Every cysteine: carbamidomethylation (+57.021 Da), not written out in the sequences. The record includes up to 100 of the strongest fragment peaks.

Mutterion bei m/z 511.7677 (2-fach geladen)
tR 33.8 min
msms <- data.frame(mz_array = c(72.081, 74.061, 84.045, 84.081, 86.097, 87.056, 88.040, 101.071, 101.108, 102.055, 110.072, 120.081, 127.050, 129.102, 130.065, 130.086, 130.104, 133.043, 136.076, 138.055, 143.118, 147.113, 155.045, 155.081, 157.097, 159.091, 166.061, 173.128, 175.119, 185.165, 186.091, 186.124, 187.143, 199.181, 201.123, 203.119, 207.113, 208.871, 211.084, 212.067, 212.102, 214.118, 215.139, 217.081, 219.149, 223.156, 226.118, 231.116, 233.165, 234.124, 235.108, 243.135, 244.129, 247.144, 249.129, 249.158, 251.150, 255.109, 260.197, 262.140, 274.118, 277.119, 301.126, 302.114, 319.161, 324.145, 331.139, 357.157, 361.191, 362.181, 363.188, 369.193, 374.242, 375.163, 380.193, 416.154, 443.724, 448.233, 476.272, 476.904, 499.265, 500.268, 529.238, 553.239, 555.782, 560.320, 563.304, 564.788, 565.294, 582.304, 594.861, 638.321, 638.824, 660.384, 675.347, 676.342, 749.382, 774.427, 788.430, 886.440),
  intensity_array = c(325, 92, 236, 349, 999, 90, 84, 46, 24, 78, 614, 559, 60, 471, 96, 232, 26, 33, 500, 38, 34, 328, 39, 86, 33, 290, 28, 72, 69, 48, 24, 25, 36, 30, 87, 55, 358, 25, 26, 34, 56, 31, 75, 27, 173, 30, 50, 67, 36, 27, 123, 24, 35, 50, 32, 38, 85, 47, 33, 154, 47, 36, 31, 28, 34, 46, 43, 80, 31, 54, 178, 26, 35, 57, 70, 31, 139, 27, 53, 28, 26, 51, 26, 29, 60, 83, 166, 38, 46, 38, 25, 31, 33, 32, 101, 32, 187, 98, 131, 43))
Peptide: AYLDWNLK (high)
Formula: C49H71N11O13; Monoisotopic mass: 1021.5233 Da; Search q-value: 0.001; Residues the ladder does not order: A1-Y2
Explained peaks: 147.113 (y1), 260.197 (y2), 374.242 (y3), 560.320 (y4), 675.347 (y5), 788.430 (y6), 235.108 (b2), 129.102 (y1-H2O), 130.086 (y1-NH3), 207.113 (a2), 416.154 (DWN internal), 529.238 (LDWN internal), 84.081 (Imm-K-NH3), 86.097 (Imm-L/I), 87.056 (Imm-N), 88.040 (Imm-D), 101.108 (Imm-K), 136.076 (Imm-Y), 159.091 (Imm-W), 130.104 (y1-H2O M+1)
Probably mixed in: GDSFELHWSITDK (3+), giving 262.140 (y2), 363.188 (y3), 476.272 (y4), 563.304 (y5), 749.382 (y6), 886.440 (y7)

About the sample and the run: Sample: Pocillopora acuta. Sample conditions: material: whole larvae (pool of 10); time: stage 4 settler. Protease used: trypsin. These are HCD spectra acquired on Q Exactive HF.